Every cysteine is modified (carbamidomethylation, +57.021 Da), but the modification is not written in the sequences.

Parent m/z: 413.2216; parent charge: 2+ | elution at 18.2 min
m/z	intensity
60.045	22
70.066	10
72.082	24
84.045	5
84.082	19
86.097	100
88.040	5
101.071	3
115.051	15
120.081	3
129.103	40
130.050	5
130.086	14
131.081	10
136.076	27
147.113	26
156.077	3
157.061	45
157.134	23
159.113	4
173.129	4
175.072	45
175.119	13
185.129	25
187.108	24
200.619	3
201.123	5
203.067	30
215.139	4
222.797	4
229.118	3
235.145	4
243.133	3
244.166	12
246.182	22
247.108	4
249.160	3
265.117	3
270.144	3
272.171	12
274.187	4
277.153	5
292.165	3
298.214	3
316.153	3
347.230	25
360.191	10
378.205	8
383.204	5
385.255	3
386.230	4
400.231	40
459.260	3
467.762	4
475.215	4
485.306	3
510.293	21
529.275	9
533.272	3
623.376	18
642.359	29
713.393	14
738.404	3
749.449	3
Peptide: SDLYTVK
How sure: 0.99
Error: +0.8 ppm
Share of listed intensity explained: 57%
Order not fixed by the main ion series: none
What each peak is:
ion	m/z
a1	60.045
imm V	72.082
imm K-NH3	84.082
imm L/I	86.097
imm D	88.040
y1-H2O	129.103
y1-NH3	130.086
imm Y	136.076
y1	147.113
TV-CO internal	173.129
a2	175.072
TV internal	201.123
b2	203.067
DL internal	229.118
y2	246.182
YT-H2O internal	247.108
LY-CO internal	249.160
YT internal	265.117
LY internal	277.153
b3	316.153
y3	347.230
LYT-H2O internal	360.191
LYT internal	378.205
y4	510.293
y5	623.376
y6	738.404

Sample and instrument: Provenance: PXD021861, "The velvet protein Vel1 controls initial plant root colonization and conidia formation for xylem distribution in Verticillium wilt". The biological material was derived from Verticillium dahliae JR2. Experimental condition: strain: JR2; material: vegetative mycelium; medium: potato dextrose medium; time: 72 h growth; extract: GFP-Trap affinity pull-down eluate. Digestion of the proteins employed trypsin. Fragmentation by HCD; spectra measured on Q Exactive HF.